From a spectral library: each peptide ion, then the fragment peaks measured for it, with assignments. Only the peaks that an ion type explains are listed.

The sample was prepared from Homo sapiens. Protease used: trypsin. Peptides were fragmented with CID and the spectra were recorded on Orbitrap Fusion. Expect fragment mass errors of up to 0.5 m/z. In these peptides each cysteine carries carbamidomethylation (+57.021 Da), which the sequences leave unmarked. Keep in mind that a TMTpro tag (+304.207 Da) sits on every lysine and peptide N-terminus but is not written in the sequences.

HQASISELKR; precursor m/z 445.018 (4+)
221.64	122	b1^2
285.71	578	b2^2
321.22	380	b3^2
360.84	160	y3^2
364.72	91	b4^2
414.25	317	a1
425.36	55	y4^2
468.99	482	y5^2
525.48	185	y6^2
568.98	999	y7^2
604.33	519	y8^2
668.60	141	y9^2
ID confidence: confident

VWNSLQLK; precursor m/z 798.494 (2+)
404.33	441	b1
451.41	744	y1
564.37	416	y2
676.60	482	a3
704.59	359	b3
789.33	709	precursor-18^2
892.71	383	y5
904.62	713	b5
1006.55	417	y6
1007.59	337	y6 iso1
1032.78	548	b6
1145.75	454	b7
1192.75	999	y7
1193.74	314	y7 iso1
ID confidence: confident

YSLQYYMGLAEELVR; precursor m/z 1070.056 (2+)
468.35	712	b1
555.31	415	b2
668.37	414	b3
716.38	462	y6
796.46	931	b4
797.51	431	b4 iso1
886.49	675	y8
887.53	473	y8 iso1
959.55	667	b5
960.57	491	b5 iso1
1017.61	663	y9
1018.59	310	y9 iso1
1061.35	613	precursor-18^2
1122.61	570	b6
1123.61	336	b6 iso1
1180.65	953	y10
1181.68	698	y10 iso1
1253.68	482	b7
1254.61	479	b7 iso1
1343.75	999	y11
1344.70	824	y11 iso1
1471.72	466	y12
1584.86	448	y13
1585.82	447	y13 iso1
1671.89	880	y14
ID confidence: confident